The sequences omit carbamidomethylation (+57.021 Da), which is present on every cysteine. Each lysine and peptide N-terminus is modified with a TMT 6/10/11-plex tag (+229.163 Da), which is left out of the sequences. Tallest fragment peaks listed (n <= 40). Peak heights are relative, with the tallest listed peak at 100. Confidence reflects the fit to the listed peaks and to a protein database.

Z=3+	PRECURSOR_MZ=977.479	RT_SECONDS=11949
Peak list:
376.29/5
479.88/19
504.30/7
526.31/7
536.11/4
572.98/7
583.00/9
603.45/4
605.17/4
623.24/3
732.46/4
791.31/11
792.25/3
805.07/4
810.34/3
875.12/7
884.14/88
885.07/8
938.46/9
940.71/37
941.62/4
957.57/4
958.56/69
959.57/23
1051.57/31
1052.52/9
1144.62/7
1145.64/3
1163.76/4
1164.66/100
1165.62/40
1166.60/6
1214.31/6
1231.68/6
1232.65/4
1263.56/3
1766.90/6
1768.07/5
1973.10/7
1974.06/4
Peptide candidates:
1. STNYDQILPDCYSWPEEVQK [99%]
Elemental formula: C125[13C]8H198N28[15N]2O42S
Calculated monoisotopic mass: 2929.4210 Da
Species: Rattus norvegicus
Neutral mass: 2929.415 Da
Ions assigned:
376.29,y1
479.88,y6++
526.31,b7++
572.98,y7++
583.00,b8++
603.45,y3
732.46,y4
810.34,b5
875.12,y12-H2O++
884.14,y12++
938.46,b6
940.71,y13++
958.56,y6
959.57,y6 isotope
1051.57,b7
1052.52,b7 isotope
1144.62,y7
1145.64,y7 isotope
1164.66,b8 or b17++
1214.31,b18++
1231.68,y8
1232.65,y8 isotope
1766.90,y12
1768.07,y12 isotope
1973.10,b14
1974.06,b14 isotope

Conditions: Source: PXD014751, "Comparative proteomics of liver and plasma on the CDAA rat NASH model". The sample material stems from Rattus norvegicus. Sample conditions: strain: Han Wistar (RjHan:WI); time: 12 weeks on diet; diet: CDAA and CSAA animals mixed in one TMT plex. Proteins were digested with trypsin. Fragment spectra were generated by CID and measured on Orbitrap Fusion Lumos. The fragment scans are low resolution (about ±0.5 m/z).